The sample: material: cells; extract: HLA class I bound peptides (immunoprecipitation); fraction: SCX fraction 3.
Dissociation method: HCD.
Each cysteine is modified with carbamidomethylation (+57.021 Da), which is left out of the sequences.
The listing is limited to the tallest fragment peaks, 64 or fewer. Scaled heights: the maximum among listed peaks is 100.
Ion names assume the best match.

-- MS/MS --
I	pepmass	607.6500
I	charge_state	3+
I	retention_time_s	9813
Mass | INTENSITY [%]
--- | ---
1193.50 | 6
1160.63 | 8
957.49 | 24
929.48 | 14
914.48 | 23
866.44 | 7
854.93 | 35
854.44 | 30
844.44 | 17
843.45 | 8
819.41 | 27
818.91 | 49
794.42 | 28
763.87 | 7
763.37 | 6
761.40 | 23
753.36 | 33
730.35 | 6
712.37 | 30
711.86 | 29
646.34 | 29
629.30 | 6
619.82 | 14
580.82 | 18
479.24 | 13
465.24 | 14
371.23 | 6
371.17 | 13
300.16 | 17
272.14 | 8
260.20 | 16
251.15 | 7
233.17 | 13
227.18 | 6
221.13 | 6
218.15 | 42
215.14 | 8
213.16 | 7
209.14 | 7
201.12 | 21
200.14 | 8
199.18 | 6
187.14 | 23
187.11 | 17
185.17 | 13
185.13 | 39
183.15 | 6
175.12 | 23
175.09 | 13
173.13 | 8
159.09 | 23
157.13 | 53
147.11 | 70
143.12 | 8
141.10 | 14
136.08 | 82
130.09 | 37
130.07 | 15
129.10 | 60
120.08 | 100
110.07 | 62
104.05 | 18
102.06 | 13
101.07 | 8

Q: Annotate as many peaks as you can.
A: 101.07 imm Q, 104.05 imm M, 129.10 y1-H2O, 130.09 y1-NH3, 136.08 imm Y, 147.11 y1, 157.13 a2, 185.13 b2, 199.18 internal LL-CO, 200.14 y2-H2O, 201.12 y2-NH3, 218.15 y2, 227.18 internal LL, 300.16 b3, 580.82 y10++, 646.34 y11++, 711.86 y12++, 712.37 y12++ isotope, 761.40 y13++, 818.91 y14++, 854.44 y15++, 1160.63 y10

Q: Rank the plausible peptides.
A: LAN(+0.98)VMMGPYRQDLLAK (confidence 99%)

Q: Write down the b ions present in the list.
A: b2 and b3.

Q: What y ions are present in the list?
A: y1, y2, y10, y11, y12, y13, y14 and y15.

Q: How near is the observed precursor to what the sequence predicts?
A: That is an error of -2.4 ppm, since the calculated m/z is 607.6514.

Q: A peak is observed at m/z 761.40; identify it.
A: m/z 761.40 = y13++; the last 13 residues (VMMGPYRQDLLAK), charge 2+.